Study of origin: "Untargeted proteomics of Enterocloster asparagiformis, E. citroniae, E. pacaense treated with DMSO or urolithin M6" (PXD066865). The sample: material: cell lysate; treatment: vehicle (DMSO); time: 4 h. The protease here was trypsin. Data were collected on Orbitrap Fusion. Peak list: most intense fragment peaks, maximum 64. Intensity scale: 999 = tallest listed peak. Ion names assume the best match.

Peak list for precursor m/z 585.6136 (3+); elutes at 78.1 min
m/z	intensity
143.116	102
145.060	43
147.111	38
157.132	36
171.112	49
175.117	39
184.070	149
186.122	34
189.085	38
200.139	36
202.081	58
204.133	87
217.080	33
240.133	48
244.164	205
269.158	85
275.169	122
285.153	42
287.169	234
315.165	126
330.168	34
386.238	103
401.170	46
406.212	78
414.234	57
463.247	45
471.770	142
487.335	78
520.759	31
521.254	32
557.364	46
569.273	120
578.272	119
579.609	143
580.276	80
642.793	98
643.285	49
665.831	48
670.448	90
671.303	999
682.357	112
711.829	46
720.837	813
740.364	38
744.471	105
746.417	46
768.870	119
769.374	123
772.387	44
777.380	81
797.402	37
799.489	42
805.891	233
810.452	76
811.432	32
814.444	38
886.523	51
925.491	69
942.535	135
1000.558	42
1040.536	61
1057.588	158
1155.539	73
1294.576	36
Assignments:
| m/z | ion |
|---|---|
| 147.111 | y1 +K |
| 204.133 | y2 +G |
| 275.169 | y3 +A |
| 406.212 | y4 +M |
| 569.273 | y5 +Y |
| 682.357 | y6 +L |
| 810.452 | y7 +K |
| 925.491 | y8 +D |
| 463.247 | y8^2+ |
| 520.759 | y9^2+ +D |
| 1155.539 | y10 +D |
| 578.272 | y10^2+ |
| 642.793 | y11^2+ +E |
| 671.303 | y12^2+ +G |
| 720.837 | y13^2+ +V |
| 777.380 | y14^2+ +L |
| 805.891 | y15^2+ +G |
| 145.060 | b2 +GS |
| 202.081 | b3 +G |
| 315.165 | b4 +L |
| 414.234 | b5 +V |
| 186.122 | y2-18 |
| 711.829 | y13-18^2+ |
| 768.870 | y14-17^2+ |
| 184.070 | b3-18 |
| 287.169 | a4 |
| 386.238 | a5 |
| 579.609 | parent-18^3+ |
| 143.116 | int GL-28 |
| 171.112 | int GL |
| 401.170 | int VGED |
| 769.374 | y14-17^2+ isotope |
Top candidate: GSGLVGEDDDKLYMAGK
Assignment confidence: secure, 99%
Mods: none | Molecular formula: C74H119N19O28S | Backbone bonds with an ion: 15 of 16 | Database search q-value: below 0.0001 | Taxon: [Clostridium] asparagiforme | Neutral mass: 1753.819 Da | Residues whose order the peaks leave open: G1-S2